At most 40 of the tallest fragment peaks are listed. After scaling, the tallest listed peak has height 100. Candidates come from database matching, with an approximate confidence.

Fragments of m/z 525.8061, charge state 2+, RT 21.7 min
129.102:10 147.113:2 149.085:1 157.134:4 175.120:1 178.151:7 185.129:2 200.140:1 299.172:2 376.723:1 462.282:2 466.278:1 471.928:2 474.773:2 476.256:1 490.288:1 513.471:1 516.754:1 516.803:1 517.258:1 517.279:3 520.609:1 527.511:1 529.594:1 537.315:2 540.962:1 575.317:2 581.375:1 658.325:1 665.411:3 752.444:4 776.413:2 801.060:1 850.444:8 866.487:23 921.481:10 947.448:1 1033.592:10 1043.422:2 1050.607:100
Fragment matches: precursor+ (1050.607); y7+ (866.487); y6+ (752.444); a2+ (157.134); y5+ (665.411); y4+ (537.315); b2+ (185.129); b3+ (299.172); precursor-H2O++ (516.803); y1+ (175.120); y3+ (466.278); y8++ (490.288); y6++ (376.723)
Leading candidate: ALNSKAYKR
Reliability: very strong
Molecular formula: C46H79N15O13 | Calculated mass: 1049.5982 Da | Error: -0.5 ppm | Bonds covered: 7 of 8 | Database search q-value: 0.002 | Protein match: SWI/SNF-related matrix-associated actin-dependent regulator of chromatin subfamily A member 2 (SMARCA2, P51531) | Taxon: Homo sapiens | Neutral mass: 1049.598 Da

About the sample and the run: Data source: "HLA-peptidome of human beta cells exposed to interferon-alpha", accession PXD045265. Organism(s): Homo sapiens. Sample conditions: strain: ECN90 beta-cell line; material: pancreatic beta cells; treatment: interferon-alpha; fraction: odd HPLC fractions pool. No protease was used to prepare these peptides. Note that the instrument was Q Exactive HF.